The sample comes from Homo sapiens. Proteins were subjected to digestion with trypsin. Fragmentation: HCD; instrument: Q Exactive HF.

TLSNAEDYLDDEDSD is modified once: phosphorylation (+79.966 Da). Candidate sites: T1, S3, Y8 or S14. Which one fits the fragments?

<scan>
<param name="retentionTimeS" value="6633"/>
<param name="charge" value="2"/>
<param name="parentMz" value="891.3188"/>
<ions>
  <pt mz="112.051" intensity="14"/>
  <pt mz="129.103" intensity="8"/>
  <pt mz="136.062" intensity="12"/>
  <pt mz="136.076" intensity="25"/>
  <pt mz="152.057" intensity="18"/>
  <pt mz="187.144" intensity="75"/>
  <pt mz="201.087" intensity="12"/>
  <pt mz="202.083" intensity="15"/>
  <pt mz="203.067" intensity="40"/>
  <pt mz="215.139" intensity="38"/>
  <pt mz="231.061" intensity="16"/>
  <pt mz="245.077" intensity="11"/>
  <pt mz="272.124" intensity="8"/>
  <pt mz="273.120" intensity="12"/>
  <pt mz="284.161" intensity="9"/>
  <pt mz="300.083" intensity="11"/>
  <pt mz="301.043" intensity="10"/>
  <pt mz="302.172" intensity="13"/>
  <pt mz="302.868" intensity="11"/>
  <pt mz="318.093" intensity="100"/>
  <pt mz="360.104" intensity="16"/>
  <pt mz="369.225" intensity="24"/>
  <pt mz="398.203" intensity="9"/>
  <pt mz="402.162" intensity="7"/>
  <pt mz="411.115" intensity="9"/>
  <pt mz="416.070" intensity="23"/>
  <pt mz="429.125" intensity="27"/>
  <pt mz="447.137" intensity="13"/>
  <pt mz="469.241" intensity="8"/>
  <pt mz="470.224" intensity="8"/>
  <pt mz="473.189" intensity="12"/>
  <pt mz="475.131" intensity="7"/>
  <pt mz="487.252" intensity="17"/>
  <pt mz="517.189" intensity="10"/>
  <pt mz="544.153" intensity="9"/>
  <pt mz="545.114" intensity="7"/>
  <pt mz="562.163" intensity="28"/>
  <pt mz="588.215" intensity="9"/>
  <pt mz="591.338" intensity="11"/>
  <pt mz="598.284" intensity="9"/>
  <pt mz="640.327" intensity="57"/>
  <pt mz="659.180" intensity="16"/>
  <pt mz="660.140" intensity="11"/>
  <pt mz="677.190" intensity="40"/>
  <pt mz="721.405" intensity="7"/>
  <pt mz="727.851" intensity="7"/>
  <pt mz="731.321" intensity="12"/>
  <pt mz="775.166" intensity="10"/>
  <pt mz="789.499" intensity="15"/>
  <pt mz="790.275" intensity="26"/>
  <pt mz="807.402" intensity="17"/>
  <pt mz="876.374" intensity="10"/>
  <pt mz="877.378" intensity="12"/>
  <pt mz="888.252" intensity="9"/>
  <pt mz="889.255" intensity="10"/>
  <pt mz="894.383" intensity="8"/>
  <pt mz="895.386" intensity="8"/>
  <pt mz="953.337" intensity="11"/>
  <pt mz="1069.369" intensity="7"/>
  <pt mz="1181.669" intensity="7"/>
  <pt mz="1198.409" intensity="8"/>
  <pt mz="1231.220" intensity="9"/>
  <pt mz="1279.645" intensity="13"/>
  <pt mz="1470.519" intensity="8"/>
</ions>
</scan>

Position of the modification: S14. Written out: TLSNAEDYLDDEDS[+79.9663]D. What is seen for y3 at 416.070, y5 at 660.140 and y6 at 775.166 fits S14 and does not fit Y8. Looking at b3 at 302.172, y3 at 416.070 and b5 at 487.252, the match is with S14, not with S3. b2 at 215.139, y3 at 416.070 and b5 at 487.252: consistent with S14, not with T1.

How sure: 0.99
Fragment assignments:
mz,ion
136.076,imm(Y)
187.144,a2
201.087,int AE
202.083,int SN
203.067,y2-H3PO4
215.139,b2
231.061,int DD
245.077,int ED
273.120,int SNA
284.161,b3-H2O
301.043,y2
302.172,b3
318.093,y3-H3PO4
360.104,int DDE
398.203,b4-H2O
402.162,int SNAE
416.070,y3
447.137,y4-H3PO4
469.241,b5-H2O
470.224,b5-NH3
473.189,int LDDE
475.131,int DDED
487.252,b5
545.114,y4
562.163,y5-H3PO4
598.284,b6-H2O
660.140,y5
677.190,y6-H3PO4
731.321,b7
775.166,y6
790.275,y7-H3PO4
876.374,b8-H2O
888.252,y7
889.255,y7 M+1
894.383,b8
895.386,b8 M+1
953.337,y8-H3PO4